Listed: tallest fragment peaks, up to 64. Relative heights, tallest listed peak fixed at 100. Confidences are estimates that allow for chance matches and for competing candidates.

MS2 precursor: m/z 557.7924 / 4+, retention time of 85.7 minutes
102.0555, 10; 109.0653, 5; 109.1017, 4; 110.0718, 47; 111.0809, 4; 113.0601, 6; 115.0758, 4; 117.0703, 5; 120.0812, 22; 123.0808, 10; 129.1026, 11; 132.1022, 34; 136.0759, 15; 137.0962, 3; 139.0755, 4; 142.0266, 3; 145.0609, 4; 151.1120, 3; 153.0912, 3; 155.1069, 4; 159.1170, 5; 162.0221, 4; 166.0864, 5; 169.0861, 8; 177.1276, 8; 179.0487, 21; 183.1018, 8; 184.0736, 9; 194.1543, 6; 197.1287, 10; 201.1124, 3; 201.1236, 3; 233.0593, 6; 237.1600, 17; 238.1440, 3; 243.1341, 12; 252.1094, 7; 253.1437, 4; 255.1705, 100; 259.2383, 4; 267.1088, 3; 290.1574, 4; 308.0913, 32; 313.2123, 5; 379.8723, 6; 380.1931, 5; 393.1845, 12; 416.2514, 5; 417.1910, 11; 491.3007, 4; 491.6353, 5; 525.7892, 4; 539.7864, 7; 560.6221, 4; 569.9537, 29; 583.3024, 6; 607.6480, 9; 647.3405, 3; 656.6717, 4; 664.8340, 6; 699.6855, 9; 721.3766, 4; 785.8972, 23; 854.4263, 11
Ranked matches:
1. HNKLDKDNLSYIEHIFEI - 99%
Theoretical neutral mass: 2227.1273 Da; Precursor error: +5.9 ppm; Explained intensity: 40%; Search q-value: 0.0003; Neutral mass: 2227.140 Da; Order not fixed by the main ion series: H1-N2, K3-L9
Labelled peaks:
- imm E, 102.0555
- imm H, 110.0718
- imm F, 120.0812
- y1+, 132.1022
- imm Y, 136.0759
- b4-H2O++, 238.1440
- y2-H2O+, 243.1341
- b2+, 252.1094
- internal IEH, 380.1931
- b9++, 539.7864
- b14+++, 569.9537
- b10++, 583.3024
- b15+++, 607.6480
- b16+++, 656.6717
- b11++, 664.8340
- b17+++, 699.6855
- b12++, 721.3766
- b13++, 785.8972
- b14++, 854.4263

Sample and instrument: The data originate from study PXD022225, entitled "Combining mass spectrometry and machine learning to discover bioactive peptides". Taxonomy: Mus musculus. No enzymatic digestion preceded the measurement of these peptides. Fragment ions were generated by HCD.